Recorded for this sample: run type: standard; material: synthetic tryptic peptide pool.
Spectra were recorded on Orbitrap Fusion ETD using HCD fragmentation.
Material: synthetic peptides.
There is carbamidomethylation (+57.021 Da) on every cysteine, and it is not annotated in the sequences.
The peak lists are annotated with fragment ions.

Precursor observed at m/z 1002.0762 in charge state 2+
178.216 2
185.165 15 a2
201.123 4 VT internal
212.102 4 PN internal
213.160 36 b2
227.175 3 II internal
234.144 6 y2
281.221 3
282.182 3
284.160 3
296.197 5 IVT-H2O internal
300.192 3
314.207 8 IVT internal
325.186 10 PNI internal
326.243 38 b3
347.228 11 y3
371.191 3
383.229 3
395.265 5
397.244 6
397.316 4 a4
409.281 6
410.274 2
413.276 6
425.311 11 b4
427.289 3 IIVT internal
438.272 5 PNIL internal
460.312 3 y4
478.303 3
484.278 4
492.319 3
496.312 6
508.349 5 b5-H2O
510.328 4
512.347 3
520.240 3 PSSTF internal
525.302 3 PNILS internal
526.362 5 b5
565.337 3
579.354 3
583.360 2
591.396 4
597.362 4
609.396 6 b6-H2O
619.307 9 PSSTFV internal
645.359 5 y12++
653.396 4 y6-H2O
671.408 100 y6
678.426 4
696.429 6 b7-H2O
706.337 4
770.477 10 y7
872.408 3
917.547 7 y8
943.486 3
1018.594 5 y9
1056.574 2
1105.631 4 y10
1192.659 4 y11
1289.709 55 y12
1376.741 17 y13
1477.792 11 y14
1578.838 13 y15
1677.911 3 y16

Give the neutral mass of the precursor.
First m/z − 1.00728, then × 2: 2002.138 Da.

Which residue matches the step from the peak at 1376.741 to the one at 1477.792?
Measured gap 101.051 versus residue mass 101.048: a match to threonine (T).

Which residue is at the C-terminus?
Lysine (K)

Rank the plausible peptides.
  VIIVTTSPSSTFVPNILSK [near certain, 99%]